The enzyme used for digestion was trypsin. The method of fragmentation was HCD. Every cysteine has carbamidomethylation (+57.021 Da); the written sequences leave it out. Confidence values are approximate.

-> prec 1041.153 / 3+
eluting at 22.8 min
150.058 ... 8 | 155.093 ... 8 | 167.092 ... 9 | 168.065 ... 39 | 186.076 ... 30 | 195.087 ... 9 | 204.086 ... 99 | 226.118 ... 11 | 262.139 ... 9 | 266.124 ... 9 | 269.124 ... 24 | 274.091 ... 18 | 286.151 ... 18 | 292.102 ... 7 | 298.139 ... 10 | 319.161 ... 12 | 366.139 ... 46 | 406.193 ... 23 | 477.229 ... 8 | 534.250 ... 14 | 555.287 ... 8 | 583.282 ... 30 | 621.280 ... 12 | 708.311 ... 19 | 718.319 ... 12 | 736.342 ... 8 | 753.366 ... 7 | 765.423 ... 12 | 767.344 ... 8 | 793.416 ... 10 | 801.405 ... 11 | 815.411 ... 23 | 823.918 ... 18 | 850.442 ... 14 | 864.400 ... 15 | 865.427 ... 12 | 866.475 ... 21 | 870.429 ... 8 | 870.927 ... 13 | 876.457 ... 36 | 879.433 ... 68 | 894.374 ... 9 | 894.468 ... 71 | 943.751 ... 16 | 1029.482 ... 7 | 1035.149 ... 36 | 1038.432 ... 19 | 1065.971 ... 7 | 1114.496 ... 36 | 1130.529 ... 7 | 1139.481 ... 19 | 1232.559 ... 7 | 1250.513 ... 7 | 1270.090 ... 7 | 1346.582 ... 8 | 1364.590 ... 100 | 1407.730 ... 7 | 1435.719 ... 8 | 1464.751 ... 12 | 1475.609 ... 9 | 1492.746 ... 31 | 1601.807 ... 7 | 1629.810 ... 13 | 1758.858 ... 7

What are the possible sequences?
ERPAEPLTPPPSYGHQPQTGSGESSGASGDK 0.99

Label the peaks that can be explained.
y2	262.139
y3	319.161
y4	406.193
y5	477.229
y6	534.250
y7	621.280
y8	708.311
y10	894.374
y12	1038.432
y13	1139.481
y15	1364.590
y22 2+	1065.971
y23 2+	1114.496
y26 2+	1270.090
b2	286.151
b5	583.282
b7	793.416
b8	894.468
b13	1435.719
b14	1492.746
b15	1629.810
b15 2+	815.411
b16 2+	879.433
y4-NH3 2+	195.087
y14-NH3	1250.513
y15-H2O	1346.582
y16-NH3	1475.609
b2-NH3	269.124
b8-H2O	876.457
b16-H2O 2+	870.429
b16-NH3 2+	870.927
a5	555.287
a7	765.423
a8	866.475
a13	1407.730
a14	1464.751
a15	1601.807
p-H2O 3+	1035.149
int QP	226.118
int HQ	266.124
int PAE	298.139

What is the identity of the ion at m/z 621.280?
At m/z 621.280: y7, corresponding to the last 7 residues (SGASGDK), charge 1+.